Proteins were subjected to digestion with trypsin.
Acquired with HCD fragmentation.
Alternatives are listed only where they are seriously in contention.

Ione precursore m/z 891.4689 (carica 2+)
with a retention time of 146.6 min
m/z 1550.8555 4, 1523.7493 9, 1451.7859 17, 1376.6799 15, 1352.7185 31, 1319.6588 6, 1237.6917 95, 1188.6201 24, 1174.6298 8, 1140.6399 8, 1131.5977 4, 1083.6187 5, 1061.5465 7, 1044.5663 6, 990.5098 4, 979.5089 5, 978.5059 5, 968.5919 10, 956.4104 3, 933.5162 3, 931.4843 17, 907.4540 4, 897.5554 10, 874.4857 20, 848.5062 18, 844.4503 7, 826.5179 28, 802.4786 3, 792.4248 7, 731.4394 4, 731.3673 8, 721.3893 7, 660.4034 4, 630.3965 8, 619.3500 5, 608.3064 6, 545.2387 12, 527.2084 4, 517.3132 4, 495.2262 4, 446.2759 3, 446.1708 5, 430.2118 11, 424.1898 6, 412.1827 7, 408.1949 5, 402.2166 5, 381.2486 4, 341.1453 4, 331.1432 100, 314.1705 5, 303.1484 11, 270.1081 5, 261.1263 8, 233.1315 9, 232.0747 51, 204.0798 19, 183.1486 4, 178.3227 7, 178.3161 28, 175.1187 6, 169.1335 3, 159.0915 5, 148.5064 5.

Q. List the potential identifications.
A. C(+57.02)AVVDPGDAAPVLAWLK (very strong, 99%)

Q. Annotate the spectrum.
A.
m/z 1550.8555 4 y15, 1523.7493 9 ?, 1451.7859 17 y14, 1376.6799 15 ?, 1352.7185 31 y13, 1319.6588 6 ?, 1237.6917 95 y12, 1188.6201 24 ?, 1174.6298 8 ?, 1140.6399 8 y11, 1131.5977 4 ?, 1083.6187 5 y10, 1061.5465 7 ?, 1044.5663 6 ?, 990.5098 4 ?, 979.5089 5 ?, 978.5059 5 ?, 968.5919 10 y9, 956.4104 3 b10, 933.5162 3 ?, 931.4843 17 ?, 907.4540 4 ?, 897.5554 10 y8, 874.4857 20 ?, 848.5062 18 ?, 844.4503 7 ?, 826.5179 28 y7, 802.4786 3 ?, 792.4248 7 ?, 731.4394 4 ?, 731.3673 8 ?, 721.3893 7 ?, 660.4034 4 ?, 630.3965 8 y5, 619.3500 5 y12^2, 608.3064 6 ?, 545.2387 12 b5, 527.2084 4 ?, 517.3132 4 y4, 495.2262 4 ?, 446.2759 3 y3, 446.1708 5 ?, 430.2118 11 b4, 424.1898 6 ?, 412.1827 7 int(PGDAA), 408.1949 5 ?, 402.2166 5 a4, 381.2486 4 int(APVL), 341.1453 4 int(PGDA), 331.1432 100 b3, 314.1705 5 int(VVD), 303.1484 11 a3, 270.1081 5 int(DPG), 261.1263 8 ?, 233.1315 9 ?, 232.0747 51 b2, 204.0798 19 a2, 183.1486 4 ?, 178.3227 7 ?, 178.3161 28 ?, 175.1187 6 ?, 169.1335 3 ?, 159.0915 5 imm(W), 148.5064 5 ?.